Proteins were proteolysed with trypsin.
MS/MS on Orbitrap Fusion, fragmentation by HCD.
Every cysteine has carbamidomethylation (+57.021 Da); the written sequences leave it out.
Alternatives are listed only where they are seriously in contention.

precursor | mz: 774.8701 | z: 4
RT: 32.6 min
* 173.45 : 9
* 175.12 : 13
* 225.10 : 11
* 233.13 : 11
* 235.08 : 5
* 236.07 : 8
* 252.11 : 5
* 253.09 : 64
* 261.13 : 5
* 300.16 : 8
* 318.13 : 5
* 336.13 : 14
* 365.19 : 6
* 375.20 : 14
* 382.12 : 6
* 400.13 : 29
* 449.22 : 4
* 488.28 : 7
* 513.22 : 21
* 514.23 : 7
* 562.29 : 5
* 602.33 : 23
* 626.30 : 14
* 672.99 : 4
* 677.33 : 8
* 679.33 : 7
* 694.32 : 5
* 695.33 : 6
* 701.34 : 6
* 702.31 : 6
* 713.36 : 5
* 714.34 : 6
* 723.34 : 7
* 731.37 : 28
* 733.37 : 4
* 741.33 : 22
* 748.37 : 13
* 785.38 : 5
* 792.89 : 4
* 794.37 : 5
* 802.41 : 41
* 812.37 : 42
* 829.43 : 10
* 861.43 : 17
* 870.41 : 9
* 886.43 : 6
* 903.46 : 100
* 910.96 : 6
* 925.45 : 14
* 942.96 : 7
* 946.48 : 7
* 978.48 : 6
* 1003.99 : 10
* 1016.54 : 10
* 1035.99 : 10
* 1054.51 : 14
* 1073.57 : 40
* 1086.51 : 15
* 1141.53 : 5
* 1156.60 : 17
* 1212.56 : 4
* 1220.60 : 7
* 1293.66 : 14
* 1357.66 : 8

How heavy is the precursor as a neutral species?
Multiplying (m/z − 1.00728) by 4 gives a neutral mass of 3095.451 Da.

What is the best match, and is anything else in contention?
DHM(ox)ILDALTDAYHNIHM(ox)GITAENIAER - 0.99

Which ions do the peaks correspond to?
903.46 [y(8)+], 253.09 [b(2)+], 812.37 [b(7)+], 802.41 [y(7)+], 1073.57 [y(10)+], 400.13 [b(3)+], 731.37 [y(6)+], 602.33 [y(5)+], 741.33 [b(6)+], 513.22 [b(4)+], 1156.60 [y(11)-CH4SO+], 861.43 [y(15)++], 1086.51 [y(19)++], 336.13 [b(3)-CH4SO+], 1293.66 [y(12)-CH4SO+], 375.20 [y(3)+], 1054.51 [y(19)-CH4SO++], 626.30 [b(5)+], 925.45 [b(8)+], 175.12 [y(1)+], 748.37 [b(7)-CH4SO+], 225.10 [a(2)+], 233.13 [internal M(ox)I-CO], 1003.99 [y(18)-CH4SO++], 829.43 [y(15)-CH4SO++], 1016.54 [y(9)+], 1035.99 [y(18)++], 870.41 [b(15)++], 1357.66 [y(12)+], 300.16 [internal LDA], 677.33 [b(6)-CH4SO+], 488.28 [y(4)+], 946.48 [y(17)-CH4SO++], 679.33 [y(12)++], 942.96 [y(16)++], 1220.60 [y(11)+], 886.43 [y(8)-NH3+], 714.34 [y(6)-NH3+], 978.48 [y(17)++], 382.12 [b(3)-H2O+], 910.96 [y(16)-CH4SO++], 365.19 [internal HNI], 235.08 [b(2)-H2O+], 694.32 [b(18)+++], 252.11 [internal HN], 713.36 [y(6)-H2O+], 261.13 [internal M(ox)I], 785.38 [y(7)-NH3+], 1141.53 [b(10)+], 1212.56 [b(11)+], 449.22 [b(4)-CH4SO+], 792.89 [y(14)++]

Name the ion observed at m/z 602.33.
The identity of the m/z 602.33 peak is y(5)+: the last 5 residues (NIAER), charge 1+.

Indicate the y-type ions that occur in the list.
y1, y3, y4, y5, y6, y7, y8, y9, y10, y11, y12, y14, y15, y16, y17, y18 and y19.

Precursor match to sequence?
+2.3 ppm, based on a calculated m/z of 774.8683.

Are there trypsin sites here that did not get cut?
Count: 0.